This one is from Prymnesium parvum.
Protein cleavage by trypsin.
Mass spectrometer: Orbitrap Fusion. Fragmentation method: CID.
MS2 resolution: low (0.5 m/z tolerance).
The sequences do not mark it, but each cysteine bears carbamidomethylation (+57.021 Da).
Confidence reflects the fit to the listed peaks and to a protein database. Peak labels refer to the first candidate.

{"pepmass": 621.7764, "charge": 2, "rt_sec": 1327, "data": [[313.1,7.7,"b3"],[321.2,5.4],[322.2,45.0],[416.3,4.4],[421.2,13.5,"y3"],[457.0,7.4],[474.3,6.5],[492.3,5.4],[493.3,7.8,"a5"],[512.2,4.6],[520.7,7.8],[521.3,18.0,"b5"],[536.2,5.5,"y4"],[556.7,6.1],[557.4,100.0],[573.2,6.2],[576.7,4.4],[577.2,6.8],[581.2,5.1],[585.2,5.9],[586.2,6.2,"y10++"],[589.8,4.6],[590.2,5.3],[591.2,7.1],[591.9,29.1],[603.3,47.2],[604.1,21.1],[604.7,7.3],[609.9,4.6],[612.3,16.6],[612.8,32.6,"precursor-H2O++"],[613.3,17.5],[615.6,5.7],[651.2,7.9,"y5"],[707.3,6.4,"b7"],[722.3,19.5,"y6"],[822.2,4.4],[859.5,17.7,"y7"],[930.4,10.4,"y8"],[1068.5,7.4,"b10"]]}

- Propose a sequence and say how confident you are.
  * ALQAHADDMDR, very strong

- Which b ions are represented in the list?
  b3, b5, b7 and b10.

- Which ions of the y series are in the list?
  y3, y4, y5, y6, y7, y8 and y10.